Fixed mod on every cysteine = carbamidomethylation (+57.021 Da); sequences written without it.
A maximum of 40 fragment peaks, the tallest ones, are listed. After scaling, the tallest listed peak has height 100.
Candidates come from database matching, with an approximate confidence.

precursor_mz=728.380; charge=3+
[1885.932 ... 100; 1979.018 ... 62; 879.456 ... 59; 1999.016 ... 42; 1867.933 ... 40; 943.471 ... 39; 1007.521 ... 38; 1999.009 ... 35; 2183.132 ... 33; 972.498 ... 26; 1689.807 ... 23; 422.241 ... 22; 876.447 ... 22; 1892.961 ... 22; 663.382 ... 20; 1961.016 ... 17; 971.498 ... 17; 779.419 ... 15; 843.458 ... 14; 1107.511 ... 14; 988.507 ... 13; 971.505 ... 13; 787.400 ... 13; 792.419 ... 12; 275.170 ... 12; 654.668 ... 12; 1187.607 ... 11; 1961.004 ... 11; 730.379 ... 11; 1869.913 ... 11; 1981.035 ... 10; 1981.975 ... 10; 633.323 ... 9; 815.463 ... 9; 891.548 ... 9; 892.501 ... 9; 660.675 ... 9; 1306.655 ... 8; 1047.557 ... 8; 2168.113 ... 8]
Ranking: {"AIIPVHLFGQCANMEEILK": 0.90}
Modifications: only the fixed ones
Elemental formula: C98H159N25O27S2
Theoretical neutral mass: 2182.1279 Da
Backbone bonds with an ion: 6 of 18
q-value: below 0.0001
Annotated peaks: y16 at 1885.93 | y17 at 1999.02 | y16-H2O at 1867.93 | y16 2+ at 943.47 | precursor at 2183.13 | y14 at 1689.81 | y7 at 876.45 | y9 at 1107.51 | y17-NH3 at 1981.98 | b8 at 891.55 | y18-H2O 2+ at 1047.56

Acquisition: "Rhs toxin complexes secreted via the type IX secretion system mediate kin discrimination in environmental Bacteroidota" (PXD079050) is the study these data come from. Sample species: Chryseobacterium nematophagum. Conditions of this sample: material: culture supernatant (secreted proteins); time: overnight culture; extract: TCA precipitation. Proteins were subjected to digestion with trypsin. The instrument in this experiment was timsTOF HT.